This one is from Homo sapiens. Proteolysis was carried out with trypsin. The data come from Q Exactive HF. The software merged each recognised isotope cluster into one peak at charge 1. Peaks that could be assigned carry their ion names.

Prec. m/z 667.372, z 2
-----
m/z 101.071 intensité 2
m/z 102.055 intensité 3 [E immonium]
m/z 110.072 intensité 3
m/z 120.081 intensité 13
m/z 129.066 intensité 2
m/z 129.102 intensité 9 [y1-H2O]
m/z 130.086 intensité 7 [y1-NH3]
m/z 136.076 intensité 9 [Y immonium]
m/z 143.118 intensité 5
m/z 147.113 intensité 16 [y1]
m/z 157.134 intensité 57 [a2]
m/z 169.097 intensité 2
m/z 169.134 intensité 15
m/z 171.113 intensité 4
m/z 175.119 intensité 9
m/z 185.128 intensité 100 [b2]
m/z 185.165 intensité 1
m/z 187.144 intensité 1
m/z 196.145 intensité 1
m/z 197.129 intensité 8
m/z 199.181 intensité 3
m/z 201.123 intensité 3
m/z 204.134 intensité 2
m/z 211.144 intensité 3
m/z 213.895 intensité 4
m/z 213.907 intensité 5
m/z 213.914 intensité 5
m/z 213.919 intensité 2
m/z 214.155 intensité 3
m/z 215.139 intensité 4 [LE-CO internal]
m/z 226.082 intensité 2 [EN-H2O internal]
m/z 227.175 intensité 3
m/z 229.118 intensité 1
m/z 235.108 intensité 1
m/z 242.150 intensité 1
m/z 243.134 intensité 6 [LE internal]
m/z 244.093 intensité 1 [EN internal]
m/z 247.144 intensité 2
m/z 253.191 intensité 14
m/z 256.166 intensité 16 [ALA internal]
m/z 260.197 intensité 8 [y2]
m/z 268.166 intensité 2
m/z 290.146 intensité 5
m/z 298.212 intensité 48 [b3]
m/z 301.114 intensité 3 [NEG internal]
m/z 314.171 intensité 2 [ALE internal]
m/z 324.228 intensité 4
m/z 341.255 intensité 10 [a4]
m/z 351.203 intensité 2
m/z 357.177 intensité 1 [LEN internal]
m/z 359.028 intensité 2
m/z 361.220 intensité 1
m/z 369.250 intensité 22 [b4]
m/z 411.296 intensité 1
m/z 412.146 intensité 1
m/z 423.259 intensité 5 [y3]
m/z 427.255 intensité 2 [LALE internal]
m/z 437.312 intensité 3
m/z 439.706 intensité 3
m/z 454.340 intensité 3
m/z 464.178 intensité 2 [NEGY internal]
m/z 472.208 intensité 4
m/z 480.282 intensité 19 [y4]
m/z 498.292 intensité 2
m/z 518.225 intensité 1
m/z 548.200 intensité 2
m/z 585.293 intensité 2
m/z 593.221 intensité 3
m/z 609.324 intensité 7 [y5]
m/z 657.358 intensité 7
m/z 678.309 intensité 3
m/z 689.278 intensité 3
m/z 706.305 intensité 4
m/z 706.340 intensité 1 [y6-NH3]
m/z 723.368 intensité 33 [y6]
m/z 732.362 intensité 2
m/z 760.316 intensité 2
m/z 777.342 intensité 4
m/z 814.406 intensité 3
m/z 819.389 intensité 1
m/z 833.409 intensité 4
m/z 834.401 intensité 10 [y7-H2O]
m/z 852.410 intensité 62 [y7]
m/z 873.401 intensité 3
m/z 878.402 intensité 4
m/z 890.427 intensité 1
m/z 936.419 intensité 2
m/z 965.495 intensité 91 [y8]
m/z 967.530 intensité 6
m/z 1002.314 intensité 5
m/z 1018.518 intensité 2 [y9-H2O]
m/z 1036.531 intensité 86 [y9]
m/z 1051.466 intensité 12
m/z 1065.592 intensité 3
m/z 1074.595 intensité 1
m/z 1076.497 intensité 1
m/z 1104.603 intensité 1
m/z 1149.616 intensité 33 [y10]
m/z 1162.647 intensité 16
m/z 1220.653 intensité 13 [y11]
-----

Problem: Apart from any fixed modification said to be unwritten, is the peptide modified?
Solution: None to report.

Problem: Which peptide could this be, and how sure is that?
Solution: {"LALALENEGYIK": 0.99}

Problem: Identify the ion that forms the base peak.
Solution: The peak at m/z 185.128 is assigned to b2, which represents the first 2 residues (LA), charge 1+.

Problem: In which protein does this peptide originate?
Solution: Serine/threonine-protein phosphatase 4 regulatory subunit 3A (PPP4R3A, Q6IN85), residues 160 to 171 (shared; other genes: 1).

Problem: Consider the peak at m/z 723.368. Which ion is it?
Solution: The peak at m/z 723.368 comes from y6, that is, the last 6 residues (NEGYIK), charge 1+.